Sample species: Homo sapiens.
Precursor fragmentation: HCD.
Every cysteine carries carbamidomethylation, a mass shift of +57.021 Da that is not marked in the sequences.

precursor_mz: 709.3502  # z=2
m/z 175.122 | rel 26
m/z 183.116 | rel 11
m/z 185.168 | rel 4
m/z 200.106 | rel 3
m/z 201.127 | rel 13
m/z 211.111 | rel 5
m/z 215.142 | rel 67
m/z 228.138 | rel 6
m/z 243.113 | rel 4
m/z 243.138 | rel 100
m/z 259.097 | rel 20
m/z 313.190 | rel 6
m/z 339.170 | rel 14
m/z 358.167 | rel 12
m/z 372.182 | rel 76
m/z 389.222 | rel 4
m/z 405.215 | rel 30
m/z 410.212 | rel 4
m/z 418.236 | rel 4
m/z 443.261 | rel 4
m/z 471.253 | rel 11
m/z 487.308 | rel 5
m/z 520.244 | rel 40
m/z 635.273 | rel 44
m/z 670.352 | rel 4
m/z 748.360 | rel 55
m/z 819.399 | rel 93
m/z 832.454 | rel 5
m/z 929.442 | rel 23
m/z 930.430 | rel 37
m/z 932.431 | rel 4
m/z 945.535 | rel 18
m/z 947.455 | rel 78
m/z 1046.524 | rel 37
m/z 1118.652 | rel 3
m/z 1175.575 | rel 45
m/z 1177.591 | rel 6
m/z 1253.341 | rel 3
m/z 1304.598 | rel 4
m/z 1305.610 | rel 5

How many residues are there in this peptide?
Its length is 12 residues.

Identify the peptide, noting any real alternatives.
IEEVQALDDTER (99%)

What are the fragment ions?
ion	m/z
y1	175.122
QA internal	200.106
a2	215.142
VQ internal	228.138
b2	243.138
EE internal	259.097
QAL internal	313.190
EEV internal	358.167
b3	372.182
y3	405.215
a4	443.261
b4	471.253
y4	520.244
y5	635.273
b6	670.352
y6	748.360
y7	819.399
y8-H2O	929.442
y8-NH3	930.430
y8	947.455
y9	1046.524
y10	1175.575

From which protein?
Deoxyuridine 5'-triphosphate nucleotidohydrolase, mitochondrial (DUT, P33316), residues 230 to 241.

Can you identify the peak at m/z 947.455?
m/z 947.455 is assigned as y8, that is, the last 8 residues (QALDDTER), charge 1+.